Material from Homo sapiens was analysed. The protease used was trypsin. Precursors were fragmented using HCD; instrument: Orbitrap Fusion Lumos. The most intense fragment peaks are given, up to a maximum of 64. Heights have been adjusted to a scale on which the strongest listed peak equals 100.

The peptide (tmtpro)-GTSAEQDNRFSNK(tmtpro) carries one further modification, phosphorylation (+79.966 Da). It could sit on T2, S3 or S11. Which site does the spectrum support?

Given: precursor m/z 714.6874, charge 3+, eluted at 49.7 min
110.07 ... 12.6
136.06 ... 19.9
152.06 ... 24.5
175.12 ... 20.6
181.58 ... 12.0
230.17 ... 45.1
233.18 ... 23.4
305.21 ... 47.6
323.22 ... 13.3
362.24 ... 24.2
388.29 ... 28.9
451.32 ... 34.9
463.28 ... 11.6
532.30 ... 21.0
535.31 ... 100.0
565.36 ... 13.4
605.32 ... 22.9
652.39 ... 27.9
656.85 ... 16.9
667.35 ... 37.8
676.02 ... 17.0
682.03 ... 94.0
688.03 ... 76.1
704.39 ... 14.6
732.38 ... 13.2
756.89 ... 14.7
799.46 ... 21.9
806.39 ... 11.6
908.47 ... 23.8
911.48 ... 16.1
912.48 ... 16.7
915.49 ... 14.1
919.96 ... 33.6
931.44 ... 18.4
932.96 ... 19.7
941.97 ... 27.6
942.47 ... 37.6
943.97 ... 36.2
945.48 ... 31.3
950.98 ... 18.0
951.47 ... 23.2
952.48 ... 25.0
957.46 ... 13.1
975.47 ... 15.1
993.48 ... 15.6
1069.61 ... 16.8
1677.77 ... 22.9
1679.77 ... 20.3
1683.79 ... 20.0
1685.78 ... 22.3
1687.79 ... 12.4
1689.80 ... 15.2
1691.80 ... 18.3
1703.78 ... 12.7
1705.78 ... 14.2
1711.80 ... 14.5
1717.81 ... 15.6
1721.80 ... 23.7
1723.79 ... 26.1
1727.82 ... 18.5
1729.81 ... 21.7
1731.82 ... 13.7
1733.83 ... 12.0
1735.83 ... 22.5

Fits S3, not T2: b2+ at 463.28 and y11+ at 1679.77. When tested against y6++ at 535.31, y3+ at 652.39 and y4+ at 799.46, the placement at S3 holds and the placement at S11 does not. With the modification at S3, the peptide reads (tmtpro)-GTS(ph)AEQDNRFSNK(tmtpro).

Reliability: very strong
Annotation: y1+ at 451.32, y2+ at 565.36, y3+ at 652.39, y4+ at 799.46, y6+ at 1069.61, y6++ at 535.31, y8++ at 656.85, y10++ at 756.89, y11+ at 1679.77, b1+ at 362.24, b2+ at 463.28, b3-H3PO4+ at 532.30, b5-H3PO4+ at 732.38, b7-H3PO4+ at 975.47, p-H3PO4+++ at 682.03, tag ion at 305.21